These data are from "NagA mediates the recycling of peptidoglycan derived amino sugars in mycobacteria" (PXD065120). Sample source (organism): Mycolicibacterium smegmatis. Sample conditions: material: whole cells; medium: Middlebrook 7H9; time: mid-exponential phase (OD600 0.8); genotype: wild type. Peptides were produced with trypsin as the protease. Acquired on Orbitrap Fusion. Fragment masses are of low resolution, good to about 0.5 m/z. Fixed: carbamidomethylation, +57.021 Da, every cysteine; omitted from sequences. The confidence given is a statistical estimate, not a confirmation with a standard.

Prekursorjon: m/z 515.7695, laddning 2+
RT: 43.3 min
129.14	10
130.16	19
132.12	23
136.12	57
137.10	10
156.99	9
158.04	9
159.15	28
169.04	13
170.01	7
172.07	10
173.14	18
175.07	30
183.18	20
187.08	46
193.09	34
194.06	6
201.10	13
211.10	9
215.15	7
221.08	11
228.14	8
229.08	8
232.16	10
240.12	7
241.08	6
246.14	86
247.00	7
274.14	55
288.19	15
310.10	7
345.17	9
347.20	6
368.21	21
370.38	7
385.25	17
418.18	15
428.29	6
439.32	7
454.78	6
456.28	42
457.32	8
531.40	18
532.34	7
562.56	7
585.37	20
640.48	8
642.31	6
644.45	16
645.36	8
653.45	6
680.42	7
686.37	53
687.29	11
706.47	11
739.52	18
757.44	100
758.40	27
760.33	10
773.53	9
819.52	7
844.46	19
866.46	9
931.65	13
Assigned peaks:
175.07 y1
288.19 y2
385.25 y3
456.28 y4
585.37 y5
686.37 y6
757.44 y7
274.14 b2
345.17 b3
368.21 y3-NH3
439.32 y4-NH3
428.29 b4-H2O
246.14 a2
418.18 a4
159.15 imm. W
457.32 y4 M+1
687.29 y6 M+1
758.40 y7 M+1
Candidates, best first:
  SWATEAPLR (0.99)
Chemical formula: C46H71N13O14; Bonds covered: 7 of 8; Taxon: Mycolicibacterium smegmatis; Observed mass: 1029.524 Da; Residues the ladder does not order: S1-W2